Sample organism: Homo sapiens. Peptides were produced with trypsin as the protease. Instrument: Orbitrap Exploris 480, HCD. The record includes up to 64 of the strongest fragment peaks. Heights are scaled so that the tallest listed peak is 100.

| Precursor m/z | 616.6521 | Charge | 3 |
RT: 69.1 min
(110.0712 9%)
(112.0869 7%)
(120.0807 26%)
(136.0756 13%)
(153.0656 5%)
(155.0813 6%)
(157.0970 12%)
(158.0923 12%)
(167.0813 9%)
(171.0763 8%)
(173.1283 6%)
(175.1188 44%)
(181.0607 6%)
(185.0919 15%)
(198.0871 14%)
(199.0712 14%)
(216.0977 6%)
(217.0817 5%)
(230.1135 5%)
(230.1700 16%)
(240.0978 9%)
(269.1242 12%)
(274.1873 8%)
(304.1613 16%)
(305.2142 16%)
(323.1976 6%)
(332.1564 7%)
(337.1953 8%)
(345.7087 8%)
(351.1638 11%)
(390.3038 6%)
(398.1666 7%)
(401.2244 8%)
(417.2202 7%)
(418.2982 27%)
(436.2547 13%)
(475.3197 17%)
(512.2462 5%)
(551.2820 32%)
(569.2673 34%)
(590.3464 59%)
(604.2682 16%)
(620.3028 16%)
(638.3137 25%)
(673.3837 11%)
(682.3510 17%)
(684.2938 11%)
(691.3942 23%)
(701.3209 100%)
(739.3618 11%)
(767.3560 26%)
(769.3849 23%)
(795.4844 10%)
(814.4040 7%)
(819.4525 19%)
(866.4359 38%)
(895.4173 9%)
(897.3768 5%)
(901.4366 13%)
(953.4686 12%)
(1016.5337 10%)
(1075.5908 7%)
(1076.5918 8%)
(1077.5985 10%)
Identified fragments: 112.09 imm. R-NH3, 155.08 internal PG, 158.09 y1-NH3, 175.12 y1, 198.09 internal QS-H2O, 199.07 internal DT-H2O, 216.10 internal QS, 217.08 internal DT, 230.11 internal TQ, 269.12 internal PGN, 304.16 y2, 305.21 whole tag, 351.16 y6 2+, 390.30 a1, 398.17 internal PGNE, 418.30 b1, 475.32 b2, 590.35 b3, 604.27 y5, 673.38 b4-H2O, 684.29 y6-NH3, 691.39 b4, 701.32 y6, 814.40 y7, 819.45 b5, 901.44 y8, 1016.53 b7-H2O
Proposed peptide: [TMTpro]-LGDTQQSIPGNEER (0.99)
Mods: a TMTpro tag on the N-terminus; Mass error: -0.0 ppm; Matched intensity: 51%; Cleavages seen: 11 of 13; Protein's organism: Homo sapiens; Observed mass: 1846.934 Da
Looks chimeric with: [TMTpro]-MDSEQSPSIGYSSR, 3+, precursor 616.63. Ions: 512.25 y4, 551.28 b2, 569.27 y5, 638.31 b3, 682.35 y6, 767.36 b4, 769.38 y7, 866.44 y8, 895.42 b5, 953.47 y9